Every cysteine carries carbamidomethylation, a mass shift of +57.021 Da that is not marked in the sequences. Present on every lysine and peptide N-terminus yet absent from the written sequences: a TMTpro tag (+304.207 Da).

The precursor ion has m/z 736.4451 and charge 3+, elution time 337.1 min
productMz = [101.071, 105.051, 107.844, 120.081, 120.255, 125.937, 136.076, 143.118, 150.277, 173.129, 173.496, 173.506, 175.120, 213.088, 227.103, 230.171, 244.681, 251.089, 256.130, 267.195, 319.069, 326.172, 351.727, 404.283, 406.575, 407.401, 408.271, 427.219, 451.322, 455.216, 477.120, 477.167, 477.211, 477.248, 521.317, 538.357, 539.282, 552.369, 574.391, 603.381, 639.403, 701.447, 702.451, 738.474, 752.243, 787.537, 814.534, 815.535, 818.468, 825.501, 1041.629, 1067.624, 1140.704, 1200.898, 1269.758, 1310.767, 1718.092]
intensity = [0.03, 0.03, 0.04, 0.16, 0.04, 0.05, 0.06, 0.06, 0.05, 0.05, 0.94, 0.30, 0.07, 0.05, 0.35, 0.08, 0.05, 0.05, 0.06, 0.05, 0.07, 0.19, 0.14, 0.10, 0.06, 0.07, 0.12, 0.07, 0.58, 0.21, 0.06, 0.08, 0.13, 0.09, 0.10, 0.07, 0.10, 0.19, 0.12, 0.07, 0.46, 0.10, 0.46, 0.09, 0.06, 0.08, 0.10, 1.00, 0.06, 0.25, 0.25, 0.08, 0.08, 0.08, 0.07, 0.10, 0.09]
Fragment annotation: immonium Q (101.071); internal PE (227.103); internal PEV (326.172); b1 (404.283); y1 (451.322); internal PEVE (455.216); y2 (552.369); b3 (574.391); y3 (639.403); b4 (702.451); y4 (738.474); a5 (787.537); b5 (815.535); y5 (825.501); b7 (1041.629); y7 (1067.624); b8 (1140.704); b9 (1269.758)
Proposed peptide: VGIQLPEVELSVSTK
Probability correct: 0.99
Modifications: only the fixed ones
Intensity explained: 53%
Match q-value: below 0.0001
Protein: AHNAK nucleoprotein (Ahnak, E9Q616)
Residues: 5640-5654
Precursor neutral mass: 2206.313 Da
Order not fixed by the main ion series: G2-I3, P6-E7

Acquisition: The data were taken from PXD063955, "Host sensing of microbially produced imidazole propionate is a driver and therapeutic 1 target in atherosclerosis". Material from Mus musculus was analysed. Protease for the digest: trypsin. Instrument: Orbitrap Fusion (fragmentation by HCD).